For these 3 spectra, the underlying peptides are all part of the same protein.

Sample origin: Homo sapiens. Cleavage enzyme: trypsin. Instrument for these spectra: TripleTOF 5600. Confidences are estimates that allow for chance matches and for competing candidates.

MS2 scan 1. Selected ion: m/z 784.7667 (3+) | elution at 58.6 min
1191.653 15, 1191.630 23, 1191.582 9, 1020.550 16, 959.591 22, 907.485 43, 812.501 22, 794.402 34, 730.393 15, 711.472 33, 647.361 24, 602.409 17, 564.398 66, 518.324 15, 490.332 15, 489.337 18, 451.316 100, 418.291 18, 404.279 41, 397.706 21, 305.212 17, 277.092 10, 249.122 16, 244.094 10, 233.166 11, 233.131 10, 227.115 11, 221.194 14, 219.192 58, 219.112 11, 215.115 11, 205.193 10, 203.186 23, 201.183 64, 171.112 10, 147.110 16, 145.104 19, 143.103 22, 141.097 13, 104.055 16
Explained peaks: M immonium = 104.06, int IG = 171.11, int AF = 219.11, int NE = 244.09, int FT = 249.12, intact tag = 305.21, b1 = 404.28, y1 = 451.32, a2 = 490.33, b2 = 518.32, y2 = 564.40, b3 = 647.36, y3 = 711.47, b4 = 794.40, b5 = 907.49, y5 = 959.59, b6 = 1020.55, b9 = 1191.63
Ranked matches:
  [iTRAQ8plex]-VNEM[Oxidation]IIGGGMAFTFLK[iTRAQ8plex], probability 99%

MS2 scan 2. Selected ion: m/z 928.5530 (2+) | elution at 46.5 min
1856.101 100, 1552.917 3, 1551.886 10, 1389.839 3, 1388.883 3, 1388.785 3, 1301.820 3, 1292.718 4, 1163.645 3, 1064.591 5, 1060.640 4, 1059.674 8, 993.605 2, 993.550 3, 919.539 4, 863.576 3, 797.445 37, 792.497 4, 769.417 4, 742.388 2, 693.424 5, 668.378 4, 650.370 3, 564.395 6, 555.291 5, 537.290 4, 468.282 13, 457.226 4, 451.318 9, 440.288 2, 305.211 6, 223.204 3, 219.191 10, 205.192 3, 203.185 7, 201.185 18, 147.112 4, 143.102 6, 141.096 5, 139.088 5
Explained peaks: intact tag = 305.21, a1 = 440.29, y1 = 451.32, b1 = 468.28, b2-H2O = 537.29, y2 = 564.40, b3-H2O = 650.37, b4 = 797.45, parent-H2O 2+ = 919.54, b6 = 993.55, y7 = 1059.67, b7 = 1064.59, b8 = 1163.65, b9 = 1292.72, y9 = 1301.82, parent = 1856.10
Ranked matches:
  [iTRAQ8plex]-YSLEPVAVELK[iTRAQ8plex], probability 99%

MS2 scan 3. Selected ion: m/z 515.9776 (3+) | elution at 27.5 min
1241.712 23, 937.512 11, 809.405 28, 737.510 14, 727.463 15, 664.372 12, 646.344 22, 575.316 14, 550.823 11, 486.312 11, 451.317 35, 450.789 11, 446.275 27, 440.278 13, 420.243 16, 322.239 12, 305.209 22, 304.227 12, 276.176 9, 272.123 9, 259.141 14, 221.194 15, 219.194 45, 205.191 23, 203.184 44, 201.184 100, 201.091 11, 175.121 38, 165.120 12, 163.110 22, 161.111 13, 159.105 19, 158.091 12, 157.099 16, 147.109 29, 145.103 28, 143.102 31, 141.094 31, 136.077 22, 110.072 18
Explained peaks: Y immonium = 136.08, y1-NH3 = 158.09, y1 = 175.12, y2-NH3 = 259.14, int AEA = 272.12, intact tag = 305.21, y4 = 446.28, b2 2+ = 450.79, b3 2+ = 486.31, b4 2+ = 550.82, y5 = 575.32, y6 = 646.34, b1 = 737.51, y7 = 809.41
Ranked matches:
  [iTRAQ8plex]-K[iTRAQ8plex]YAEAVTR, probability 99%

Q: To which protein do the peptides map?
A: Phosphoglycerate kinase 1 (PGK1, P00558).

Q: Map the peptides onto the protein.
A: YSLEPVAVELK (76-86), VNEMIIGGGMAFTFLK (231-246), KYAEAVTR (323-330).

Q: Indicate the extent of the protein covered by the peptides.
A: In residues: 35 of 417, or 8%.